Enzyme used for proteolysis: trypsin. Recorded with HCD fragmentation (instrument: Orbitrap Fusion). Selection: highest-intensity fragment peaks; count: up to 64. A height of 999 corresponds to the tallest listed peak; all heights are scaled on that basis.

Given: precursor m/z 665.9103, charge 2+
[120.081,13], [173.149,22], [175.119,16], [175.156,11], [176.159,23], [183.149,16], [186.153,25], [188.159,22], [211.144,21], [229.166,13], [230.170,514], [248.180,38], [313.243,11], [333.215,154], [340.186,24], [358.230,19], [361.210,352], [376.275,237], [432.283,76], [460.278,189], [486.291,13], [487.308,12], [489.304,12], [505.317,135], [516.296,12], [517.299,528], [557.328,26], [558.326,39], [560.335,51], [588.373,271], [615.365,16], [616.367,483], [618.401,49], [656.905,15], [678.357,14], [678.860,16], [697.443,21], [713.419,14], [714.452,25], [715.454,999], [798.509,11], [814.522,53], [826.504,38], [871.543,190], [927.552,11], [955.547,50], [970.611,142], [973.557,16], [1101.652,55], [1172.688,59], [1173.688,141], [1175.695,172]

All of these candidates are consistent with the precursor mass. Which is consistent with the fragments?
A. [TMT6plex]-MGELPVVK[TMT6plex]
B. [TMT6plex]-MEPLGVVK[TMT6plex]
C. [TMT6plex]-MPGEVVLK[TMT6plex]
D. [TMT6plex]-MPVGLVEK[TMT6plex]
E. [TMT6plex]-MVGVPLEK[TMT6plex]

Answer: E ([TMT6plex]-MVGVPLEK[TMT6plex]).

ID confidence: firm, 99%
Marked peaks: PL-CO internal = 183.149, PL internal = 211.144, intact tag = 230.170, a(1) = 333.215, PLE internal = 340.186, y(4)++ = 358.230, b(1) = 361.210, y(1) = 376.275, a(2) = 432.283, b(2) = 460.278, y(2)-H2O = 487.308, a(3) = 489.304, y(2) = 505.317, b(3) = 517.299, a(4) = 588.373, b(4) = 616.367, y(3) = 618.401, p-H2O++ = 656.905, y(4)-H2O = 697.443, b(5) = 713.419, y(4) = 715.454, a(6) = 798.509, y(5) = 814.522, b(6) = 826.504, y(6) = 871.543, a(7) = 927.552, b(7) = 955.547, y(7) = 970.611